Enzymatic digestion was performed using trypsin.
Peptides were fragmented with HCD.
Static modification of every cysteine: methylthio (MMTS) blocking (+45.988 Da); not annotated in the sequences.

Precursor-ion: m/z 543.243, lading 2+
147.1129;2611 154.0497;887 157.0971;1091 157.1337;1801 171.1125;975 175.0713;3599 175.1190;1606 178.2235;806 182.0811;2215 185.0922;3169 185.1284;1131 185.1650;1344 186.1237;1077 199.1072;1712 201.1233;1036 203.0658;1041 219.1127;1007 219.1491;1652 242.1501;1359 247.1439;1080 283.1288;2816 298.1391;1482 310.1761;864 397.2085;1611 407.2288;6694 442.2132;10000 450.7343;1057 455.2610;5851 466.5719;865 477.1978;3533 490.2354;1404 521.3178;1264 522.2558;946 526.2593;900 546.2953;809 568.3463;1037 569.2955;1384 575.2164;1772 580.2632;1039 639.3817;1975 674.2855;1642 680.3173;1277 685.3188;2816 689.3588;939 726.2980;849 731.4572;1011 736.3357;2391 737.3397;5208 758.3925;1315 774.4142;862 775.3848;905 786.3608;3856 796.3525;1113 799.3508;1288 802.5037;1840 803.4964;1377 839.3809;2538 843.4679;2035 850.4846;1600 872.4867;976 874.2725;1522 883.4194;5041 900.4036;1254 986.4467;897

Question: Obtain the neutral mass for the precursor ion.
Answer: Taking the proton mass 1.00728 off the m/z and then multiplying by 2 gives 1084.471 Da.

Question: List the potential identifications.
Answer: DSPTYDPYK
Assignment confidence: 99%
Runners-up: none

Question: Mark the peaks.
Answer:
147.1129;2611 [y1] 154.0497;887 [none] 157.0971;1091 [none] 157.1337;1801 [none] 171.1125;975 [none] 175.0713;3599 [a2] 175.1190;1606 [none] 178.2235;806 [none] 182.0811;2215 [none] 185.0922;3169 [none] 185.1284;1131 [none] 185.1650;1344 [none] 186.1237;1077 [none] 199.1072;1712 [none] 201.1233;1036 [none] 203.0658;1041 [b2] 219.1127;1007 [none] 219.1491;1652 [none] 242.1501;1359 [none] 247.1439;1080 [none] 283.1288;2816 [none] 298.1391;1482 [none] 310.1761;864 [y2] 397.2085;1611 [none] 407.2288;6694 [y3] 442.2132;10000 [y7^2] 450.7343;1057 [none] 455.2610;5851 [none] 466.5719;865 [none] 477.1978;3533 [PTYD internal] 490.2354;1404 [none] 521.3178;1264 [none] 522.2558;946 [y4] 526.2593;900 [none] 546.2953;809 [none] 568.3463;1037 [none] 569.2955;1384 [none] 575.2164;1772 [none] 580.2632;1039 [none] 639.3817;1975 [none] 674.2855;1642 [none] 680.3173;1277 [none] 685.3188;2816 [y5] 689.3588;939 [none] 726.2980;849 [none] 731.4572;1011 [none] 736.3357;2391 [none] 737.3397;5208 [none] 758.3925;1315 [none] 774.4142;862 [none] 775.3848;905 [none] 786.3608;3856 [y6] 796.3525;1113 [none] 799.3508;1288 [none] 802.5037;1840 [none] 803.4964;1377 [none] 839.3809;2538 [none] 843.4679;2035 [none] 850.4846;1600 [none] 872.4867;976 [none] 874.2725;1522 [none] 883.4194;5041 [y7] 900.4036;1254 [none] 986.4467;897 [none]

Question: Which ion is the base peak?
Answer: The ion y7^2 gives the peak at m/z 442.2132; it corresponds to the last 7 residues (PTYDPYK), charge 2+.

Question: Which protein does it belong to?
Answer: CLK4-associating serine/arginine rich protein (Clasrp, Q8CFC7), residues 293 to 301.

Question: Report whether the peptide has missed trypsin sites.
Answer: No.